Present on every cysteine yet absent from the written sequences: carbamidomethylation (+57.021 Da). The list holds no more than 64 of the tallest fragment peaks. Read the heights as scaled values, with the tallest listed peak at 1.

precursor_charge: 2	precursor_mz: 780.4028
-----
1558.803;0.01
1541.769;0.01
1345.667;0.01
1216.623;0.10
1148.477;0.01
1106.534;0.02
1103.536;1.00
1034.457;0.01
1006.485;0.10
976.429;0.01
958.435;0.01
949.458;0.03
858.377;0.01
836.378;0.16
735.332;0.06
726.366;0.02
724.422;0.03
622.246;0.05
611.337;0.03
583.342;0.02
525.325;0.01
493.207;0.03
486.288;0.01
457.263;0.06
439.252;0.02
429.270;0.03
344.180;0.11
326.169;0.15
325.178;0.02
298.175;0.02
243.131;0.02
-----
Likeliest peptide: LTELPGITLEDCAK
Confidence: high
Mods: only the fixed ones
Elemental formula: C67H114N16O24S
Theoretical neutral mass: 1558.7913 Da
Precursor error: -0.1 ppm
Matched intensity: 91%
Bond coverage: 9 of 13
Order not fixed by the main ion series: L1-T2, D11-K14
Peak labels: 243.131 (EL internal), 326.169 (b3-H2O), 344.180 (b3), 429.270 (a4), 439.252 (b4-H2O), 457.263 (b4), 493.207 (y4), 583.342 (a6), 611.337 (b6), 622.246 (y5), 724.422 (b7), 735.332 (y6), 836.378 (y7), 949.458 (y8), 1006.485 (y9), 1103.536 (y10), 1216.623 (y11), 1345.667 (y12)

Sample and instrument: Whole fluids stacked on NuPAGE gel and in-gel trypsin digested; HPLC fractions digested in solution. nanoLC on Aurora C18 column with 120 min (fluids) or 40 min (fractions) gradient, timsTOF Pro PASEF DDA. enzyme=trypsin. Note that the instrument was timsTOF Pro.